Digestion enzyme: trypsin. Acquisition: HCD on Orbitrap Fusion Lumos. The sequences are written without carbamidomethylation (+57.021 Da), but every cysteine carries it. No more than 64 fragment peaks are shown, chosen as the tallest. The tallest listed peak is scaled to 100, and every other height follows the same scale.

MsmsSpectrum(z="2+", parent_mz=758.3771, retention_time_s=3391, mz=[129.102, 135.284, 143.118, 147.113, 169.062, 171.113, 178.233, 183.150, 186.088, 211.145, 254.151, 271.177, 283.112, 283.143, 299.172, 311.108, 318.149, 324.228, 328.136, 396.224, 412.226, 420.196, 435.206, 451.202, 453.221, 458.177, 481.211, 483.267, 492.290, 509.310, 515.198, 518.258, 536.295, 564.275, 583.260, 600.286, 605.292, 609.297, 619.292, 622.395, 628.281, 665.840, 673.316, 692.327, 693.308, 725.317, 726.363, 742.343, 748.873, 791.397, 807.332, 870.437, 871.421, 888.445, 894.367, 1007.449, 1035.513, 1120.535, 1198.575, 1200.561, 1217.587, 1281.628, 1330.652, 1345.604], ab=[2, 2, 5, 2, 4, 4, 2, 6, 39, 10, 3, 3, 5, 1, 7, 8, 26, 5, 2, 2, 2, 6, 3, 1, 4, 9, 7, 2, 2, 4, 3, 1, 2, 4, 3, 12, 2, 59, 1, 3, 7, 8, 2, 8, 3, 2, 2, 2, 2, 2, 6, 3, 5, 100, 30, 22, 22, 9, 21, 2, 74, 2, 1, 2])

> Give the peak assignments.
y1 +K	147.113
y3 +CQ	435.206
y6 +NEE	807.332
y7 +S	894.367
y8 +I	1007.449
y9 +L	1120.535
y10 +P	1217.587
y10²⁺	609.297
y11²⁺ +I	665.840
b2 +AN	186.088
b3 +I	299.172
b4 +P	396.224
b5 +L	509.310
b6 +I	622.395
y1-H2O	129.102
y10-NH3	1200.561
y10-H2O²⁺	600.286
b2-NH3	169.062
a3	271.177
internal-IP-CO	183.150
internal-IP	211.145
internal-IPL	324.228

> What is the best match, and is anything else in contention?
ANIPLISNEECQK
Estimated probability: 99%
Close rivals: none